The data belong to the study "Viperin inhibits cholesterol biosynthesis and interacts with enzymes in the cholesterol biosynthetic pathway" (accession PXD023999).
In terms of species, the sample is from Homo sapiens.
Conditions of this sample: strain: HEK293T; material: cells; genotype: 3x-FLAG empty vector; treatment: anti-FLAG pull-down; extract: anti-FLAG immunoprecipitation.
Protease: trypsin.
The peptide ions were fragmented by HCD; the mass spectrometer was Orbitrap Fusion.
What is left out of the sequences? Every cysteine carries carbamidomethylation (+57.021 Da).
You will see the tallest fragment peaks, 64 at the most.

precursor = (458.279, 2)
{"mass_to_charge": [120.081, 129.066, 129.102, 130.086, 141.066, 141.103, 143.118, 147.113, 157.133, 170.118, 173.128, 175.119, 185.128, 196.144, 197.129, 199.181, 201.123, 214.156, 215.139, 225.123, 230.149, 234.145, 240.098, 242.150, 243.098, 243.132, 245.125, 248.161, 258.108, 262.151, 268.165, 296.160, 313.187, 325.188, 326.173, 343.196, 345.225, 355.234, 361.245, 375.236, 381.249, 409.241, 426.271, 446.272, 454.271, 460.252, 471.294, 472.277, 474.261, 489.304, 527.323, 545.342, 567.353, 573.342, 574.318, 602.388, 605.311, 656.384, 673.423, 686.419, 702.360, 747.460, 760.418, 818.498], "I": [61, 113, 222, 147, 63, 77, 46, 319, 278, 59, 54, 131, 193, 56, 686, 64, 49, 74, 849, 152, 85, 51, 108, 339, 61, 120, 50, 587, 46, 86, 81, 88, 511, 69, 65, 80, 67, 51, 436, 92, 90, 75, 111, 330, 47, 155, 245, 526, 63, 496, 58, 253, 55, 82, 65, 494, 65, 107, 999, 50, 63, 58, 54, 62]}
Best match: ELALQITK [very strong]
PTMs: none; Formula: C41H74N10O13; Calculated mass: 914.5437 Da; Cleavages seen: 6 of 7; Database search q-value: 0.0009; Protein match: Probable ATP-dependent RNA helicase DDX46 (DDX46, Q7L014); Location: 456-463; Protein's organism: Homo sapiens; Precursor neutral mass: 914.543 Da; Residues whose order the peaks leave open: E1-L2
Fragment assignments: y1-H2O at 129.102 | y1-NH3 at 130.086 | y1 at 147.113 | internal LA-CO at 157.133 | internal LA at 185.128 | internal LQ-CO at 214.156 | a2 at 215.139 | b2-H2O at 225.123 | y2-H2O at 230.149 | internal LQ at 242.150 | b2 at 243.132 | y2 at 248.161 | b3-H2O at 296.160 | internal ALQ at 313.187 | internal QIT-H2O at 325.188 | internal QIT at 343.196 | internal LQI at 355.234 | y3 at 361.245 | b4-H2O at 409.241 | internal LALQ at 426.271 | y4-H2O at 471.294 | y4-NH3 at 472.277 | y4 at 489.304 | y5 at 602.388 | y6 at 673.423